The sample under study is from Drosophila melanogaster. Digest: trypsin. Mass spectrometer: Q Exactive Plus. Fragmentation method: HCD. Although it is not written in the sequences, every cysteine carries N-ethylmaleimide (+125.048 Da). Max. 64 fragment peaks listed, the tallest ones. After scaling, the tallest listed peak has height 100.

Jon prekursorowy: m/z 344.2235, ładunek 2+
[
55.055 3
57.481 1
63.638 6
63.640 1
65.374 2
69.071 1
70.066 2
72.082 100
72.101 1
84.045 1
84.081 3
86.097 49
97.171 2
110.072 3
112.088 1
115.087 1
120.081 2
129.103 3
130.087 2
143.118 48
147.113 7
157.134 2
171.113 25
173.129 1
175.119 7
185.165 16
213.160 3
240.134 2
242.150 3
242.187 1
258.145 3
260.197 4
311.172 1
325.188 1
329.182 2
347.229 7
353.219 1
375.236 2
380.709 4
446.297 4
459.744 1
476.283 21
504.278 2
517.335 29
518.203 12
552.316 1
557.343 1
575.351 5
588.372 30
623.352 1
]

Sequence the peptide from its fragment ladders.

Precursor record: m/z 344.2235 | charge 2+ | neutral mass 686.432 Da.

y series, reading in from the C-terminus, initial value water plus a proton (19.018):
y1 147.113: +128.095 = K
y2 260.197: +113.084 = L/I
y3 347.229: +87.032 = S
y4 446.297: +99.068 = V
y5 517.335: +71.038 = A
y6 588.372: +71.037 = A
How far from the last y ion to MH+? 99.07 = V

b ladder as read from the N-terminus, with a proton (1.007) as the base:
b2 171.113: +170.106 = possibly A + V, or G + L/I (order not shown)
b3 242.150: +71.037 = A

The peptide assignment is VAAVSLK, for which the calculated mass is 686.433 Da. Caveat: nothing in these steps tells L from I.

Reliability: secure
Fragment ions: 72.082 is V immonium | 86.097 is L/I immonium | 143.118 is a2 | 588.372 is y6 | 517.335 is y5 | 171.113 is b2 | 347.229 is y3 | 147.113 is y1 | 446.297 is y4 | 260.197 is y2 | 258.145 is internal AVS | 129.103 is y1-H2O | 242.150 is b3 | 84.081 is K-NH3 immonium | 240.134 is internal AVS-H2O | 130.087 is y1-NH3 | 329.182 is internal AAVS | 242.187 is y2-H2O